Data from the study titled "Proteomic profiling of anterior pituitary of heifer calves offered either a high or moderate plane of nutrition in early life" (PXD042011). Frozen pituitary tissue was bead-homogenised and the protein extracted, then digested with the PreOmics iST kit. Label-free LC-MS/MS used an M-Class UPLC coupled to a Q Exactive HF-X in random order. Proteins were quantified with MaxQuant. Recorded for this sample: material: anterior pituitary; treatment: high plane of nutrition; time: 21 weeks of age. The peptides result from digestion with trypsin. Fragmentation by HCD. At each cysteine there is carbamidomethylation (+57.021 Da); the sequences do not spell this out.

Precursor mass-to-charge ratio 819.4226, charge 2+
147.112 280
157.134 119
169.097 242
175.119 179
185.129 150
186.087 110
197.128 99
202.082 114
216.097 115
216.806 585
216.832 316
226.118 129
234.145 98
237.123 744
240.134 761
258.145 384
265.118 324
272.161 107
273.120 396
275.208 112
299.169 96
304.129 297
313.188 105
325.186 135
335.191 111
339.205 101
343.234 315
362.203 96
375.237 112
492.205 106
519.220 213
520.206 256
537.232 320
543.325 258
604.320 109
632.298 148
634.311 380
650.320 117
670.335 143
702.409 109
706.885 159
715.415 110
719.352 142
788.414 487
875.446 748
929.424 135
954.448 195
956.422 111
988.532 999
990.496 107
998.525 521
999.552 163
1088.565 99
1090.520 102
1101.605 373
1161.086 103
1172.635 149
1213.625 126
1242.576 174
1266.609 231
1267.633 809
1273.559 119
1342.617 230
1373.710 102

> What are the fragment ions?
147.112 (y1); 234.145 (y2); 335.191 (y3); 788.414 (y7); 875.446 (y8); 988.532 (y9); 1101.605 (y10); 1172.635 (y11); 1373.710 (y13); 265.118 (b2); 537.232 (b5); 650.320 (b6); 519.220 (b5-H2O); 520.206 (b5-NH3); 632.298 (b6-H2O); 237.123 (a2); 273.120 (int SNA); 299.169 (int NAI); 325.186 (int PNL)

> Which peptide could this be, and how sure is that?
TYSNAIISPNLETSK (99%)

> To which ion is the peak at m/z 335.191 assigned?
m/z 335.191 is assigned as y3, that is, the last 3 residues (TSK), charge 1+.

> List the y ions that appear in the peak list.
y1, y2, y3, y7, y8, y9, y10, y11 and y13.